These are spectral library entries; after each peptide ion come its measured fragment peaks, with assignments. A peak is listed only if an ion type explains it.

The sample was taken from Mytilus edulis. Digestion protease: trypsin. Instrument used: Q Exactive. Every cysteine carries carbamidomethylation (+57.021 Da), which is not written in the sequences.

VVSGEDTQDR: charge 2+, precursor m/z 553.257
84.044	5	immonium E-H2O
88.039	1	immonium D
101.070	2	immonium Q
102.055	7	immonium E
112.087	1	immonium R-NH3
117.065	1	internal-SG-CO
145.060	4	internal-SG
158.091	4	y1-NH3
169.097	1	internal-VS-H2O
171.148	74	a2
175.118	25	y1
187.071	1	internal-GE
187.107	4	internal-VS
189.086	1	internal-DT-CO
199.143	21	b2
217.080	3	internal-DT
244.091	1	internal-QD
286.174	2	b3
290.144	1	y2
401.176	3	y3-NH3
418.202	4	y3
494.718	1	y9-H2O^2
519.249	21	y4
634.276	18	y5
763.317	4	y6
802.330	1	y7-H2O
820.336	20	y7
889.362	6	y8-H2O
890.350	4	y8-NH3
907.370	100	y8
1006.431	9	y9
Estimated probability: 0.99